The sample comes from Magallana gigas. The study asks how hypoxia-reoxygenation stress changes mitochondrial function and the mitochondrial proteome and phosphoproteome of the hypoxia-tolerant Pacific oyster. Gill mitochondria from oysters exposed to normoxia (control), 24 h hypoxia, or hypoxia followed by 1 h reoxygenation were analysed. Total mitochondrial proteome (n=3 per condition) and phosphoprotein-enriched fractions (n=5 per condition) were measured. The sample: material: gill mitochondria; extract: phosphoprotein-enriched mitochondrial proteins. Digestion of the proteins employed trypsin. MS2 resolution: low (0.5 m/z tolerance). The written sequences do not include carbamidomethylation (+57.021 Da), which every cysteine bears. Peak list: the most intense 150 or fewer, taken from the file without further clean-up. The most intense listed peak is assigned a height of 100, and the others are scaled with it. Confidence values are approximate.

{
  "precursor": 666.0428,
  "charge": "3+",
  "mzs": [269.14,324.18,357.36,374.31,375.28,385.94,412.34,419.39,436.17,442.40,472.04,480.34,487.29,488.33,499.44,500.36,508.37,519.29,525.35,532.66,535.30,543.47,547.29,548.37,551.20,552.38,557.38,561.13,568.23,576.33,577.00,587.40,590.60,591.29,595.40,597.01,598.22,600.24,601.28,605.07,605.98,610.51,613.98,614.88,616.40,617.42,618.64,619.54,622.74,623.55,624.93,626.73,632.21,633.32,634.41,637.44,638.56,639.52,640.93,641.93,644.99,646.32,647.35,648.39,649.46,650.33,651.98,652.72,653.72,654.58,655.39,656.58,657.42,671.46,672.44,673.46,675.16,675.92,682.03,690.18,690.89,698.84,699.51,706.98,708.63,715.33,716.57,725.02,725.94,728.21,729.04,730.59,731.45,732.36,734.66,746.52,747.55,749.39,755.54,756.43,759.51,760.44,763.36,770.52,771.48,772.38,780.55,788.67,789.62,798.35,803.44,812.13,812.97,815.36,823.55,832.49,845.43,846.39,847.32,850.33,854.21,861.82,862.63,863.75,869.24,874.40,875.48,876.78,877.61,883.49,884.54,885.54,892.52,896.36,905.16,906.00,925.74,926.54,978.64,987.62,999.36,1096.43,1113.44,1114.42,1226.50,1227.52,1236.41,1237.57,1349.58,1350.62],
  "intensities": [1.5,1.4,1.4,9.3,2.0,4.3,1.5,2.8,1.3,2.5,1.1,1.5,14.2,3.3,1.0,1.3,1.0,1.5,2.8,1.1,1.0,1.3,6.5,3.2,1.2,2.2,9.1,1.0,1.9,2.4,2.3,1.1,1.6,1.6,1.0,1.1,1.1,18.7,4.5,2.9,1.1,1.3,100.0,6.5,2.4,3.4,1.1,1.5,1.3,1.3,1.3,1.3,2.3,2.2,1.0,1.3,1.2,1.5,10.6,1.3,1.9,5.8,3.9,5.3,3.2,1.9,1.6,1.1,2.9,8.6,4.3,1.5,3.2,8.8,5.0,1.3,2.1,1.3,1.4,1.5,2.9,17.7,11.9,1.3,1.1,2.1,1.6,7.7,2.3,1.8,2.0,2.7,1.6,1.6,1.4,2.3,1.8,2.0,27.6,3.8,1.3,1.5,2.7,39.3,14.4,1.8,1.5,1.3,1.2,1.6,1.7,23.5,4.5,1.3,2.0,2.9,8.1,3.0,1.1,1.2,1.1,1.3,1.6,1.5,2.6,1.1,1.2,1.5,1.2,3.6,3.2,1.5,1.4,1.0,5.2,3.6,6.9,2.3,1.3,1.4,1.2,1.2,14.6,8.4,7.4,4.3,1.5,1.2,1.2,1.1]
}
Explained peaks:
374.31,y(3)
600.24,y(5)
671.46,y(6)
770.52,y(7)
442.40,y(8)++
576.33,y(11)++
690.89,y(13)++
616.40,b(5)
845.43,b(7)
1113.44,b(10)
557.38,b(10)++
1226.50,b(11)
613.98,b(11)++
698.84,b(13)++
812.13,b(15)++
654.58,b(12)-H2O++
487.29,y(4) or b(4)
755.54,y(14)++ or b(14)++
375.28,y(3) iso1
601.28,y(5) iso1
672.44,y(6) iso1
771.48,y(7) iso1
846.39,b(7) iso1
1114.42,b(10) iso1
1227.52,b(11) iso1
Top candidate: IPIYENDPGNIVALLNIK
Estimated confidence: 0.99
Lower-ranked matches: none close
Molecular formula: C92H150N22O27 | Calculated mass: 1995.1041 Da | Precursor mass error: +1.2 ppm | Explained intensity: 57% | Bonds covered: 7 of 17 | Observed mass: 1995.107 Da